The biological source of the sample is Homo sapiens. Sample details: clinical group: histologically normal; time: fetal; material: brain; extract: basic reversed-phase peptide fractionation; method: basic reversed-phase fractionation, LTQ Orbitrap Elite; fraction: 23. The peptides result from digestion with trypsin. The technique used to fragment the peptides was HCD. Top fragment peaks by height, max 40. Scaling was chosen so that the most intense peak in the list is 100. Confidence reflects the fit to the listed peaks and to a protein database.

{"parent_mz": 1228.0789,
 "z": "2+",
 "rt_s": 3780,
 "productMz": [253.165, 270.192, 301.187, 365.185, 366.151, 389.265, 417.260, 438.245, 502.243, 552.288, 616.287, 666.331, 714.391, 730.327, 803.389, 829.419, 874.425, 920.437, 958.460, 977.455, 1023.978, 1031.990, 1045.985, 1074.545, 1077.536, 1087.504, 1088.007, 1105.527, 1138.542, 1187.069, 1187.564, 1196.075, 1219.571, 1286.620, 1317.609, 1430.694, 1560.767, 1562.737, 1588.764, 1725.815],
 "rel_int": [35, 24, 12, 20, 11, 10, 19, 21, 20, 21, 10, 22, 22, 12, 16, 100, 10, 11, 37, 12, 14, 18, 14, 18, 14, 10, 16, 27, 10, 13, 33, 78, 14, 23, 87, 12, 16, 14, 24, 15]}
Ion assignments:
- 365.19: y3
- 502.24: y4
- 616.29: y5
- 730.33: y6
- 1138.54: y10
- 270.19: b2
- 417.26: b3
- 714.39: b6
- 829.42: b7
- 958.46: b8
- 1105.53: b9
- 1317.61: b11
- 1430.69: b12
- 1588.76: b14
- 1725.82: b15
- 920.44: b16^2
- 977.46: b17^2
- 1045.99: b18^2
- 301.19: y3-CH4SO
- 438.25: y4-CH4SO
- 552.29: y5-CH4SO
- 666.33: y6-CH4SO
- 803.39: y7-CH4SO
- 874.43: y8-CH4SO
- 1074.55: y10-CH4SO
- 1286.62: y12-CH4SO
- 1562.74: y14-CH4SO
- 253.17: b2-NH3
- 389.27: a3
- 1077.54: a9
- 1560.77: a14
- 1196.08: precursor-CH4SO^2
- 1219.57: precursor-NH3^2
- 366.15: internal HNN
Call: LRFPAEDEFPDLSAHNNHM(ox)AK
Confidence in the match: 0.99
Other candidates: -
Modifications: oxidation on M19; Share of listed intensity explained: 88%; Source protein: Creatine kinase B-type (CKB, P12277); Residues: 12-32; Protein's organism: Homo sapiens; Stretches of unproven order: L1-R2, P4-E6, P10-D11, S13-A14, M19-K21